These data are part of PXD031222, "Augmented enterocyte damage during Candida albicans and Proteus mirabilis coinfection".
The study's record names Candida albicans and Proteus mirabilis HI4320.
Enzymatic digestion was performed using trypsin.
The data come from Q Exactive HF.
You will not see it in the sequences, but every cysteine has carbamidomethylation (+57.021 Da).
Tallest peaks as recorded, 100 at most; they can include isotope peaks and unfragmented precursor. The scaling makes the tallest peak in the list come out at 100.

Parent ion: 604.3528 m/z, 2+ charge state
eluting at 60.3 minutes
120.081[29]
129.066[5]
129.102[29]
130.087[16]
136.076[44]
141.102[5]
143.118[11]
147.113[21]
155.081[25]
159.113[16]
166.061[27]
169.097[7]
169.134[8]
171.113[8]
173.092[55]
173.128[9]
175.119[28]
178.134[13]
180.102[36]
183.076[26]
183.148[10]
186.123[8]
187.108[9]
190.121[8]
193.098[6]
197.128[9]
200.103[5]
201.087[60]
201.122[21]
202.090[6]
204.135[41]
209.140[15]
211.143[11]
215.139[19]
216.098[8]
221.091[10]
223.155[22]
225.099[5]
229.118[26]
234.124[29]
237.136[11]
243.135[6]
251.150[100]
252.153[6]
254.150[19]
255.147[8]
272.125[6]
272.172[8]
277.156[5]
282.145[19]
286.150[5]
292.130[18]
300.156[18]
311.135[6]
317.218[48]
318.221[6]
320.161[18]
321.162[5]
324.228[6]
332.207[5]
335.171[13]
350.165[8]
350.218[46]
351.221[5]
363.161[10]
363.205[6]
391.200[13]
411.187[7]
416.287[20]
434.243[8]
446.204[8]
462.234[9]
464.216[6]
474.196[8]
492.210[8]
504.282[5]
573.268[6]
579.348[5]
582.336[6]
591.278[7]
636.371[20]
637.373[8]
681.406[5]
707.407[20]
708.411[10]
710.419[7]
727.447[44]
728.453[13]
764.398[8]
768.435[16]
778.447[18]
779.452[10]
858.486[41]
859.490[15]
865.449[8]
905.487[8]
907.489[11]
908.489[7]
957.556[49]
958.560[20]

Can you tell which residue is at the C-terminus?
R (arginine).

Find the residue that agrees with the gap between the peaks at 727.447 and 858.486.
Here the gap is 131.039, a match for methionine (M) with its residue mass of 131.040.

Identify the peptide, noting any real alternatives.
LHVMPLLTQR 0.99

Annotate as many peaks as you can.
175.12 (y1), 727.45 (y6), 858.49 (y7), 957.56 (y8), 251.15 (b2), 350.22 (b3), 286.15 (y2-NH3), 710.42 (y6-NH3), 332.21 (b3-H2O), 223.16 (a2), 324.23 (int. PLL), 252.15 (b2 iso1), 351.22 (b3 iso1), 728.45 (y6 iso1), 859.49 (y7 iso1), 958.56 (y8 iso1)
Further peaks fit a co-eluting peptide: EAVEAAGYVLGK (2+, m/z 603.82): 147.11 (y1), 201.09 (b2), 204.14 (y2), 300.16 (b3), 317.22 (y3), 416.29 (y4), 579.35 (y5), 636.37 (y6), 707.41 (y7), 778.45 (y8), 907.49 (y9)